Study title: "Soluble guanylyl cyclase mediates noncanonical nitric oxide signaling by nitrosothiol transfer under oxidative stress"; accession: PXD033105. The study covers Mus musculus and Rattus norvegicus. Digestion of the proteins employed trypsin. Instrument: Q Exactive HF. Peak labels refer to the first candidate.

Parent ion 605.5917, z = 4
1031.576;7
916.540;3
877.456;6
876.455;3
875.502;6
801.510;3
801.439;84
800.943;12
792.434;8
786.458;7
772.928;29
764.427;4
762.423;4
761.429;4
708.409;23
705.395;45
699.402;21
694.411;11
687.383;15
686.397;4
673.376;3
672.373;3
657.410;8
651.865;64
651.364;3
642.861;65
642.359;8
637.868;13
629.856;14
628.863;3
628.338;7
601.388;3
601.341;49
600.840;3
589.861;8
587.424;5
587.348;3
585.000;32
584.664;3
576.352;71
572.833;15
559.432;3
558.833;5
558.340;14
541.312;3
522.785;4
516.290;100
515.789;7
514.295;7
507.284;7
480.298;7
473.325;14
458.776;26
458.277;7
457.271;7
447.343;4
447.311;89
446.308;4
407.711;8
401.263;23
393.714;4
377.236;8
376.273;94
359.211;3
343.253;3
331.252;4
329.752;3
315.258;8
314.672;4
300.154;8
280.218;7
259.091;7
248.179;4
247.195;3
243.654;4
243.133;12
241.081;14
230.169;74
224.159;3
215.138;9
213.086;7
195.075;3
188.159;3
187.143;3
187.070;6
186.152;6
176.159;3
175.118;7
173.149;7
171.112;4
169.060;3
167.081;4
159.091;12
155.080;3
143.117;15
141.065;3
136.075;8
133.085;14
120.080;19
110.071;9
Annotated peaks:
376.273  y1 +K(tmt)
447.311  y2 +A
224.159  y2^2
576.352  y3 +E
705.395  y4 +E
875.502  y6 +GL
587.424  b1 +(tmt)-K(tmt)
401.263  b3^2 +VD
916.540  b4 +D
458.776  b4^2
1031.576  b5 +D
516.290  b5^2
572.833  b6^2 +L
601.341  b7^2 +G
651.865  b8^2 +T
708.409  b9^2 +I
772.928  b10^2 +E
801.439  b11^2 +G
558.340  y3-H2O
687.383  y4-H2O
600.840  y9-H2O^2
507.284  b5-H2O^2
642.861  b8-H2O^2
699.402  b9-H2O^2
792.434  b11-H2O^2
559.432  a1
143.117  int. LG-CO
169.060  int. EG-H2O
171.112  int. LG
187.070  int. EG
187.143  int. TI-CO
215.138  int. TI
241.081  int. EE-H2O
243.133  int. IE
259.091  int. EE
300.154  int. IEG
230.169  tag ion
Putative IDs: {"(tmt)-K(tmt)VDDDLGTIEGLEEAK(tmt)": 0.99}
PTMs: a TMT 6/10/11-plex tag on the N-terminus, a TMT 6/10/11-plex tag on K1 and a TMT 6/10/11-plex tag on K16 | Molecular formula: C97[13C]12H182N21[15N]3O36 | Precursor error: -3.5 ppm | Backbone bonds with an ion: 14 of 15 | Source protein: Myosin-10 (Myh10, Q9JLT0) | Position in protein: 1379-1394 | Observed mass: 2418.338 Da | Order not shown by the fragments: V2-D3